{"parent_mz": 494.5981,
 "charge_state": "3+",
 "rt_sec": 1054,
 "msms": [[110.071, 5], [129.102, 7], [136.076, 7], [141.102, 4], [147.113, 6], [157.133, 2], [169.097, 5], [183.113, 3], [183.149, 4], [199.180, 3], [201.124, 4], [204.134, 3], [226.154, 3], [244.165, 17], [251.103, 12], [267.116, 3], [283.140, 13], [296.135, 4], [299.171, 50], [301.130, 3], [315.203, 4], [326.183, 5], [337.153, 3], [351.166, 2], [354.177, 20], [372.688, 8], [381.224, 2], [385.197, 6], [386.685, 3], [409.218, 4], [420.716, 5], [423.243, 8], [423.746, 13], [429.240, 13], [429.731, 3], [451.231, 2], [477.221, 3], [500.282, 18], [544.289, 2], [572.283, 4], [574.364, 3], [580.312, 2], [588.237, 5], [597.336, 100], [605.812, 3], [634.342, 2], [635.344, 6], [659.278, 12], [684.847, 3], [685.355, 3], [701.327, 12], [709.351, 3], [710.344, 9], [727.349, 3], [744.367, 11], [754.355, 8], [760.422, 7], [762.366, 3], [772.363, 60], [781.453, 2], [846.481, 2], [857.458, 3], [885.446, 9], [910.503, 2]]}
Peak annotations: 147.113 is y1+ +K; 244.165 is y2+ +P; 315.203 is y3+ +A; 500.282 is y5+ +AN; 597.336 is y6+ +P; 299.171 is y6++; 781.453 is y8+ +AL; 910.503 is y9+ +E; 605.812 is y11++ +HY; 684.847 is y13++ +GT; 409.218 is b4+; 572.283 is b5+ +Y; 701.327 is b6+ +E; 351.166 is b6++; 772.363 is b7+ +A; 386.685 is b7++; 885.446 is b8+ +L; 129.102 is y1-H2O+; 226.154 is y2-H2O+; 580.312 is y6-NH3+; 754.355 is b7-H2O+; 381.224 is a4+; 544.289 is a5+; 744.367 is a7+; 141.102 is int PA-CO; 169.097 is int PA; 283.140 is int PAN; 296.135 is int GTH; 301.130 is int HY; 354.177 is int PANA; 451.231 is int PANAP; 110.071 is immonium H; 136.076 is immonium Y
Match: LGTHYEALPANAPK (prob. 99%)
Modified residues: none
Chemical formula: C67H104N18O20
Monoisotopic mass: 1480.7674 Da
Error: +3.4 ppm
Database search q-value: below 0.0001
Protein: catalase (Celly_3031, F0RDA6)
Protein positions: 345-358
Taxon: Cellulophaga lytica
Residues the ladder does not order: G2-T3, A10-N11

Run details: The study covers Cellulophaga lytica and Pseudosulfitobacter pseudonitzschiae. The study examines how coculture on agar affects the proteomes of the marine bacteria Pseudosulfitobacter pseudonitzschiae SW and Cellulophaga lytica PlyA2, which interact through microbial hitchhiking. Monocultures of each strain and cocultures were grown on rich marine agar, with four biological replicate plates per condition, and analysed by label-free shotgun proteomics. Peptides were produced with trypsin as the protease. Instrument and fragmentation method: Orbitrap Exploris 480, HCD.